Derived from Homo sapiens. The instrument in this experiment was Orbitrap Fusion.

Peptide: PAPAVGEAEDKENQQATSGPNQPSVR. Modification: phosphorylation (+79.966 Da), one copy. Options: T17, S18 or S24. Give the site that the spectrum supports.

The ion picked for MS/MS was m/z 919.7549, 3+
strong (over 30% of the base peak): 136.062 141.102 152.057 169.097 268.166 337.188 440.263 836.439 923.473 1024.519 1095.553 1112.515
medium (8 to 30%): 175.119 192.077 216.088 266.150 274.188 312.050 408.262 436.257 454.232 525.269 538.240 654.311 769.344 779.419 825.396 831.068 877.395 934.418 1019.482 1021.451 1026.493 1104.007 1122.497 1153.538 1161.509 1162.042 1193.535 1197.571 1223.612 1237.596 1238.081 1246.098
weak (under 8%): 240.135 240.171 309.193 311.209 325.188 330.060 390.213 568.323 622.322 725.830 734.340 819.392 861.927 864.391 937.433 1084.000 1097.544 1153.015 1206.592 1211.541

So it is S24: PAPAVGEAEDKENQQATSGPNQPS(+79.97)VR. Ion evidence (y4 at 538.240, y7 at 877.395 and y8 at 934.418) fits S24, not S18. Take y4 at 538.240, y8 at 934.418 and y9 at 1021.451: this evidence fits S24 and not T17.

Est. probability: 99%
Interpreted peaks: [(141.102, "a2"), (169.097, "b2"), (175.119, "y1"), (240.135, "APA internal"), (266.150, "b3"), (268.166, "PAV internal"), (274.188, "y2"), (309.193, "a4"), (325.188, "PAVG internal"), (337.188, "b4"), (390.213, "y7-H3PO4++"), (408.262, "a5"), (436.257, "b5"), (440.263, "y4-H3PO4"), (454.232, "PAVGE internal"), (525.269, "PAVGEA internal"), (538.240, "y4"), (568.323, "y5-H3PO4"), (622.322, "b7"), (779.419, "y7-H3PO4"), (836.439, "y8-H3PO4"), (861.927, "y16-H3PO4++"), (877.395, "y7"), (923.473, "y9-H3PO4"), (934.418, "y8"), (937.433, "b10"), (1019.482, "y19-H3PO4++"), (1021.451, "y9"), (1024.519, "y10-H3PO4"), (1084.000, "y20-H3PO4++"), (1095.553, "y11-H3PO4"), (1112.515, "y21-H3PO4++"), (1122.497, "y10"), (1161.509, "y21++"), (1193.535, "y11"), (1197.571, "y23-H3PO4++"), (1223.612, "y12-H3PO4"), (1246.098, "y24-H3PO4++")]